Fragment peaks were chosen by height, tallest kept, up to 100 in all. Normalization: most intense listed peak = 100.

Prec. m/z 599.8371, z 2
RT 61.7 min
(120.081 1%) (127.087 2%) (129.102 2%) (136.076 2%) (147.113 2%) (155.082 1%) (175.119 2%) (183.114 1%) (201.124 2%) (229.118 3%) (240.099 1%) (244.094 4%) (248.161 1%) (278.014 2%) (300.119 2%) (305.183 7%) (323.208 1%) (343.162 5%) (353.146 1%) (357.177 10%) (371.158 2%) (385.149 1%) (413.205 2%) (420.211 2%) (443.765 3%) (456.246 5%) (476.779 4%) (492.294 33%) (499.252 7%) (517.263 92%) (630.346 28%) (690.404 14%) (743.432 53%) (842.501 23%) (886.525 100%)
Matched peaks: 129.102 is y1-H2O | 147.113 is y1 | 201.124 is a2 | 229.118 is b2 | 244.094 is internal DQ | 300.119 is internal PDS | 305.183 is y3 | 343.162 is internal DQV | 357.177 is b3 | 371.158 is internal PDSA | 413.205 is internal IPDS | 420.211 is y4 | 456.246 is b4 | 476.779 is y9-H2O++ | 499.252 is y5-H2O | 517.263 is y5 | 630.346 is y6 | 743.432 is y7 | 842.501 is y8
Match: IDQVLIPDSAK
Assignment confidence: very high, 99%
Competing matches: none
Mods: none; Chemical formula: C53H91N13O18; Monoisotopic mass: 1197.6605 Da; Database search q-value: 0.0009; Taxon: Homo sapiens; Specificity: one end was not made by the enzyme; Order not fixed by the main ion series: I1-D2, S9-A10

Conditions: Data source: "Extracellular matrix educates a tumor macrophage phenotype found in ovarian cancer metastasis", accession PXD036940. Sample origin: Homo sapiens. Recorded for this sample: clinical group: ovarian cancer metastasis; extract: ECM enrichment, urea solubilization, trypsin digest. Cleaved with trypsin. The instrument was Q Exactive.